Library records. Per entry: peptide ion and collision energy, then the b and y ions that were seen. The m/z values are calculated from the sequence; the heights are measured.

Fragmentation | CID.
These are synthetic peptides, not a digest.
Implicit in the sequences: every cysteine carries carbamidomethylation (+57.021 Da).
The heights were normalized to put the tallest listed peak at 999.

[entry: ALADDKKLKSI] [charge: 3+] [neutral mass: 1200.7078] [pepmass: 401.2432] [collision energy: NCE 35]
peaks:
132.102=4 "y_1"
174.118=1 "y_3^2"
185.128=326 "b_2"
219.134=20 "y_2"
230.660=2 "y_4^2"
256.166=22 "b_3"
294.708=18 "y_5^2"
307.661=8 "b_6^2"
347.229=9 "y_3"
358.755=790 "y_6^2"
371.193=32 "b_4"
416.269=243 "y_7^2"
428.250=3 "b_8^2"
460.313=20 "y_4"
473.782=161 "y_8^2"
486.219=204 "b_5"
492.298=24 "b_9^2"
509.301=999 "y_9^2"
535.814=26 "b_10^2"
565.843=248 "y_10^2"
588.408=24 "y_5"
614.314=4 "b_6"
716.503=8 "y_6"
742.409=1 "b_7"
831.530=2 "y_7"
855.493=1 "b_8"
946.557=1 "y_8"
1017.594=1 "y_9"
$$$$

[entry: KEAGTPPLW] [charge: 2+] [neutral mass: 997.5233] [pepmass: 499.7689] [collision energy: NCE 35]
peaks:
205.097=271 "y_1"
244.129=1 "b_5^2"
258.145=5 "b_2"
292.656=2 "b_6^2"
318.181=23 "y_2"
329.182=19 "b_3"
341.182=21 "b_7^2"
386.203=14 "b_4"
397.724=29 "b_8^2"
415.234=30 "y_3"
487.251=901 "b_5"
512.287=999 "y_4"
584.304=26 "b_6"
613.334=12 "y_5"
670.356=17 "y_6"
681.357=16 "b_7"
741.393=20 "y_7"
794.441=653 "b_8"
870.436=2 "y_8"
$$$$

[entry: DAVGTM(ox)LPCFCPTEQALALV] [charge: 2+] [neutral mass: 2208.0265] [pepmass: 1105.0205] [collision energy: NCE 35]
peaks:
343.161=22 "b_4"
415.292=39 "y_4"
444.209=50 "b_5"
486.329=34 "y_5"
591.244=163 "b_6"
614.387=73 "y_6"
704.328=941 "b_7"
743.430=38 "y_7"
801.381=72 "b_8"
844.477=27 "y_8"
941.530=999 "y_9"
961.412=238 "b_9"
1108.480=120 "b_10"
1248.629=69 "y_11"
1268.511=508 "b_11"
1365.564=36 "b_12"
1408.660=22 "y_12"
1466.611=73 "b_13"
1505.713=747 "y_13"
1595.654=138 "b_14"
1618.797=107 "y_14"
1723.712=68 "b_15"
1765.832=31 "y_15"
1794.750=92 "b_16"
1866.880=44 "y_16"
1907.834=109 "b_17"
1923.901=27 "y_17"
1978.871=17 "b_18"
$$$$

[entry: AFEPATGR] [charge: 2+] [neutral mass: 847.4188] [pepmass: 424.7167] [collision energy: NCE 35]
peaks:
175.119=4 "y_1"
202.616=5 "y_4^2"
219.113=406 "b_2"
232.140=39 "y_2"
251.143=25 "y_5^2"
315.664=181 "y_6^2"
333.188=22 "y_3"
348.155=456 "b_3"
389.198=18 "y_7^2"
404.225=20 "y_4"
445.208=4 "b_4"
501.278=999 "y_5"
516.245=9 "b_5"
617.293=10 "b_6"
630.321=360 "y_6"
674.314=1 "b_7"
777.389=1 "y_7"
$$$$

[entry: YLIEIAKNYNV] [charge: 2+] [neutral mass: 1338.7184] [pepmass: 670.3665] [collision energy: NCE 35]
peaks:
232.129=152 "y_2"
277.155=343 "b_2"
319.169=1 "y_5^2"
390.239=176 "b_3"
395.193=51 "y_3"
411.229=10 "y_7^2"
416.252=5 "b_7^2"
473.274=47 "b_8^2"
509.235=83 "y_4"
519.281=379 "b_4"
532.293=121 "y_9^2"
611.827=999 "b_10^2"
632.365=464 "b_5"
637.330=394 "y_5"
703.403=400 "b_6"
708.367=704 "y_6"
821.452=326 "y_7"
831.497=123 "b_7"
945.540=173 "b_8"
950.494=382 "y_8"
1063.578=283 "y_9"
1108.604=570 "b_9"
1176.662=11 "y_10"
1222.647=64 "b_10"
$$$$

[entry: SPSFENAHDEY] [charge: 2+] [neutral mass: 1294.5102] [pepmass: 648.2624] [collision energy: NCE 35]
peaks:
182.081=4 "y_1"
185.092=31 "b_2"
272.124=34 "b_3"
311.124=13 "y_2"
317.627=1 "y_5^2"
419.193=46 "b_4"
426.151=31 "y_3"
435.691=33 "b_8^2"
439.170=16 "y_7^2"
493.204=138 "b_9^2"
512.704=21 "y_8^2"
548.235=285 "b_5"
556.220=190 "y_9^2"
557.725=999 "b_10^2"
563.210=194 "y_4"
604.746=369 "y_10^2"
634.247=100 "y_5"
662.278=24 "b_6"
733.315=44 "b_7"
748.290=305 "y_6"
870.374=151 "b_8"
877.332=393 "y_7"
985.401=133 "b_9"
1024.401=209 "y_8"
1111.433=285 "y_9"
1114.444=148 "b_10"
1208.485=5 "y_10"
$$$$

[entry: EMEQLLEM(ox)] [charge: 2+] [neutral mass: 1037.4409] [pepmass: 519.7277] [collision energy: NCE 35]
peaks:
166.053=112 "y_1"
261.090=24 "b_2"
295.096=530 "y_2"
390.133=91 "b_3"
408.180=481 "y_3"
631.276=402 "b_5"
649.323=67 "y_5"
744.360=999 "b_6"
778.365=18 "y_6"
873.402=287 "b_7"
909.406=7 "y_7"
$$$$

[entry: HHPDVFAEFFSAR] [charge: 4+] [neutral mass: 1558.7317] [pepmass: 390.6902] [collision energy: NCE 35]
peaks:
138.066=1 "b_2^2"
163.073=1 "b_4^3"
167.098=20 "y_3^2"
175.119=37 "y_1"
196.096=2 "b_5^3"
240.632=215 "y_4^2"
244.106=12 "b_4^2"
245.119=13 "b_6^3"
246.156=52 "y_2"
268.798=11 "b_7^3"
275.125=32 "b_2"
311.812=118 "b_8^3"
314.166=200 "y_5^2"
333.188=459 "y_3"
360.835=162 "b_9^3"
367.174=54 "b_6^2"
372.178=124 "b_3"
378.687=16 "y_6^2"
402.693=171 "b_7^2"
409.858=211 "b_10^3"
414.206=1 "y_7^2"
438.868=63 "b_11^3"
462.547=49 "b_12^3"
467.214=999 "b_8^2"
480.257=299 "y_4"
487.205=5 "b_4"
487.740=5 "y_8^2"
537.274=2 "y_9^2"
540.749=795 "b_9^2"
586.273=15 "b_5"
614.283=38 "b_10^2"
627.325=48 "y_5"
643.314=2 "y_11^2"
657.799=1 "b_11^2"
693.317=1 "b_12^2"
711.844=1 "y_12^2"
733.342=12 "b_6"
756.367=1 "y_6"
804.379=5 "b_7"
933.421=21 "b_8"
$$$$

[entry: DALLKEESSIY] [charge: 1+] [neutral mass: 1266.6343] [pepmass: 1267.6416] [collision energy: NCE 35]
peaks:
382.197=1 "y_3"
413.239=36 "b_4"
469.229=3 "y_4"
541.334=46 "b_5"
598.272=4 "y_5"
670.377=126 "b_6"
727.314=4 "y_6"
799.420=189 "b_7"
855.409=98 "y_7"
886.452=149 "b_8"
968.494=50 "y_8"
973.484=193 "b_9"
1081.578=32 "y_9"
1086.568=999 "b_10"
1152.615=160 "y_10"
$$$$

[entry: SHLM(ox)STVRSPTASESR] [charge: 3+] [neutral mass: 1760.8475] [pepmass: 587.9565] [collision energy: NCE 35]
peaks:
175.119=5 "y_1"
196.100=3 "y_3^2"
225.098=186 "b_2"
243.112=1 "b_4^2"
262.151=130 "y_2"
275.135=1 "y_5^2"
325.659=1 "y_6^2"
337.152=1 "b_6^2"
338.182=103 "b_3"
374.185=8 "y_7^2"
391.194=3 "y_3"
464.737=34 "b_8^2"
478.226=14 "y_4"
485.218=29 "b_4"
495.752=43 "y_9^2"
508.253=53 "b_9^2"
545.286=26 "y_10^2"
549.263=64 "y_5"
556.779=25 "b_10^2"
572.250=18 "b_5"
595.810=22 "y_11^2"
607.303=10 "b_11^2"
639.326=155 "y_12^2"
642.822=29 "b_12^2"
650.310=17 "y_6"
673.297=11 "b_6"
686.338=18 "b_13^2"
712.844=347 "y_13^2"
747.363=44 "y_7"
750.859=164 "b_14^2"
769.386=999 "y_14^2"
772.366=19 "b_7"
794.375=10 "b_15^2"
834.395=27 "y_8"
837.915=3 "y_15^2"
928.467=3 "b_8"
990.496=2 "y_9"
1015.499=7 "b_9"
1089.565=1 "y_10"
1213.599=2 "b_11"
1277.644=8 "y_12"
1284.636=1 "b_12"
1500.711=1 "b_14"
$$$$

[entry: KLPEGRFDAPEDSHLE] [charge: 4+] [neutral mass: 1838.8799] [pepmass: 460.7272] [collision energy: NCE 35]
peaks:
148.060=32 "y_1"
170.123=2 "b_3^2"
227.806=10 "b_6^3"
242.186=13 "b_2"
243.121=8 "y_4^2"
261.145=17 "y_2"
263.155=6 "b_5^2"
300.635=65 "y_5^2"
315.171=10 "b_8^3"
338.850=30 "b_9^3"
339.239=30 "b_3"
341.206=7 "b_6^2"
365.156=11 "y_6^2"
371.201=117 "b_10^3"
398.203=22 "y_3"
413.682=238 "y_7^2"
414.216=585 "b_11^3"
414.740=585 "b_7^2"
439.202=8 "y_11^3"
449.201=70 "y_8^2"
452.558=370 "b_12^3"
468.282=19 "b_4"
472.253=73 "b_8^2"
481.569=9 "b_13^3"
485.235=81 "y_4"
501.223=3 "y_13^3"
506.715=13 "y_9^2"
507.772=999 "b_9^2"
525.303=9 "b_5"
527.255=65 "b_14^3"
533.574=29 "y_14^3"
556.298=120 "b_10^2"
564.950=161 "b_15^3"
571.269=54 "y_15^3"
580.249=18 "y_10^2"
600.262=380 "y_5"
620.820=120 "b_11^2"
658.299=8 "y_11^2"
678.333=14 "b_12^2"
681.404=3 "b_6"
729.305=79 "y_6"
751.331=2 "y_13^2"
790.379=12 "b_14^2"
826.358=11 "y_7"
828.473=1 "b_7"
856.400=1 "y_15^2"
897.395=1 "y_8"
943.500=1 "b_8"
1012.422=1 "y_9"
1014.537=1 "b_9"
$$$$

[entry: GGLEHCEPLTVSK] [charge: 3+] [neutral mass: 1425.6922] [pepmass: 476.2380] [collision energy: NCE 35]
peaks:
147.113=6 "y_1"
217.634=13 "y_4^2"
228.134=55 "b_3"
234.145=52 "y_2"
322.703=962 "y_6^2"
327.637=37 "b_6^2"
333.213=107 "y_3"
357.177=39 "b_4"
387.224=17 "y_7^2"
392.158=982 "b_7^2"
434.261=590 "y_4"
440.685=316 "b_8^2"
467.239=181 "y_8^2"
494.236=36 "b_5"
497.227=543 "b_9^2"
535.769=194 "y_9^2"
547.345=204 "y_5"
547.750=204 "b_10^2"
597.285=67 "b_11^2"
600.290=938 "y_10^2"
640.801=93 "b_12^2"
644.398=999 "y_6"
654.266=41 "b_6"
656.832=581 "y_11^2"
685.343=19 "y_12^2"
773.440=10 "y_7"
783.309=392 "b_7"
880.362=11 "b_8"
933.471=11 "y_8"
993.446=15 "b_9"
$$$$

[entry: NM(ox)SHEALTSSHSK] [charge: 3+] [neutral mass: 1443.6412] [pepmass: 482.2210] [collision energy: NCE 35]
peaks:
147.113=10 "y_1"
186.106=7 "y_3^2"
229.622=7 "y_4^2"
234.145=67 "y_2"
262.086=126 "b_2"
273.138=68 "y_5^2"
308.113=50 "b_5^2"
323.661=288 "y_6^2"
343.632=158 "b_6^2"
349.118=10 "b_3"
371.204=80 "y_3"
380.203=96 "y_7^2"
400.174=248 "b_7^2"
415.722=48 "y_8^2"
450.698=354 "b_8^2"
458.236=190 "y_4"
486.177=2 "b_4"
494.214=13 "b_9^2"
545.268=530 "y_5"
548.773=95 "y_10^2"
592.289=999 "y_11^2"
606.259=179 "b_11^2"
615.219=53 "b_5"
646.315=718 "y_6"
649.775=167 "b_12^2"
665.806=241 "y_12^2"
686.256=201 "b_6"
759.400=99 "y_7"
799.340=155 "b_7"
830.437=39 "y_8"
900.388=17 "b_8"
959.479=27 "y_9"
1074.452=2 "b_10"
$$$$